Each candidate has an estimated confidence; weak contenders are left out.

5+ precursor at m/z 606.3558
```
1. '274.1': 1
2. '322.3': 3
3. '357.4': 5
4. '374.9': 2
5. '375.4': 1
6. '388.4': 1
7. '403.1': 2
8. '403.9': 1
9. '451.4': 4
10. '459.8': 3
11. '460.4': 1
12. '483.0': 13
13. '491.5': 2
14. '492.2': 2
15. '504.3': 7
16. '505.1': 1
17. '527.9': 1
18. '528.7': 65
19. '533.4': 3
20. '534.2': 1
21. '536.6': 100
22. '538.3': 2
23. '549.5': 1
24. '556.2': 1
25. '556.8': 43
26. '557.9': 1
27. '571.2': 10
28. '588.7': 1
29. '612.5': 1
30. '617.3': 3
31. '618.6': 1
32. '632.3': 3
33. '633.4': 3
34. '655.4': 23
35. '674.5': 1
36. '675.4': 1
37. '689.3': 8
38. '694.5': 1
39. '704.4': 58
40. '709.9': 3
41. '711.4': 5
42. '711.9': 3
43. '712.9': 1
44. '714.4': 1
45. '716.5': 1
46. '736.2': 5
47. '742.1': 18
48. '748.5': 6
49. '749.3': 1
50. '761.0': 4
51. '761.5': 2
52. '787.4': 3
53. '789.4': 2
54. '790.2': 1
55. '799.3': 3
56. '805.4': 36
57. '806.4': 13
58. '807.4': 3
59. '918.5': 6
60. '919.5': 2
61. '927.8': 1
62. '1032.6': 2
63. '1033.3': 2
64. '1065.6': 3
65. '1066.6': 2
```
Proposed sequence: [+304.2071]-NLK[+304.2071]PIK[+304.2071]PMQFLGDEETVR
Posterior probability: 0.99
Chemical formula: C118[13C]21H230N28[15N]6O37S; Share of listed intensity explained: 42%; Bond coverage: 8 of 17; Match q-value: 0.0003; From protein: Phosphoglycerate mutase 1 (Pgam1, Q9DBJ1); Observed mass: 3026.743 Da; Residues whose order the peaks leave open: N1-K3, P4-K6, P7-Q9, E15-R18
Assigned peaks: 357.4 (y3-H2O), 459.8 (y8++), 483.0 (b3++), 504.3 (y4), 505.1 (y4 M+1), 533.4 (y9++), 633.4 (y5), 655.4 (b9+++), 704.4 (b10+++), 711.4 (y12++), 742.1 (b11+++), 748.5 (y6), 749.3 (y6 M+1), 787.4 (y7-H2O), 805.4 (y7), 806.4 (y7 M+1), 918.5 (y8), 919.5 (y8 M+1), 1032.6 (y15++), 1065.6 (y9), 1066.6 (y9 M+1)

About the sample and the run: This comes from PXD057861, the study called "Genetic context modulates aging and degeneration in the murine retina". Sample source (organism): Mus musculus. Half retinas extracted in methanol:acetonitrile:water, protein pellets resolubilized, reduced, alkylated, trypsin digested, C18 cleaned, TMTpro 16-plex labelled with pooled carrier; nanoLC 180 min on Orbitrap Eclipse with FAIMS, SPS MS3 real-time search, positive mode. The sample: material: retina; mixed conditions: nine mouse strains at 4, 12 and 18 months, both sexes, plus pooled carrier channel. Proteolysis: trypsin. Fragmentation was carried out by CID, with Orbitrap Eclipse as the instrument. Fragment masses are of low resolution, good to about 0.5 m/z.